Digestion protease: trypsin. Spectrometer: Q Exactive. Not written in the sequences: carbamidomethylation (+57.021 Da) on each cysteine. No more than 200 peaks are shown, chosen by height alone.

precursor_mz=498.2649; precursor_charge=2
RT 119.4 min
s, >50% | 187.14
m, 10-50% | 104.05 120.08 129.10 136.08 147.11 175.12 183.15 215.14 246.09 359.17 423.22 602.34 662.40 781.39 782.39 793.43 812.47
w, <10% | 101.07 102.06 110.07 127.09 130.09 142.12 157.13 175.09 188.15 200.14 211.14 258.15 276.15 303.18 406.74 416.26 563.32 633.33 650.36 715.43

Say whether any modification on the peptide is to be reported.
No.

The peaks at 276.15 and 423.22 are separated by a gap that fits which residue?
The difference is 147.07, which corresponds to phenylalanine (F), residue mass 147.07.

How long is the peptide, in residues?
Residues: 8.

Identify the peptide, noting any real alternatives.
TIMNIFEK (99%)

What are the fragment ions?
187.14: a2
781.39: y6
120.08: imm. F
129.10: y1-18
246.09: MN internal
359.17: IMN internal
782.39: y6 13C
423.22: y3
147.11: y1
104.05: imm. M
215.14: b2
276.15: y2
650.36: y5
130.09: y1-17
258.15: y2-18
633.33: y5-17
102.06: imm. E
188.15: a2 13C

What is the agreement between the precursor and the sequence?
Calculated m/z: 498.2652; error: -0.5 ppm.

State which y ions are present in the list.
y1, y2, y3, y5 and y6.

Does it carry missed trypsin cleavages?
No site was missed.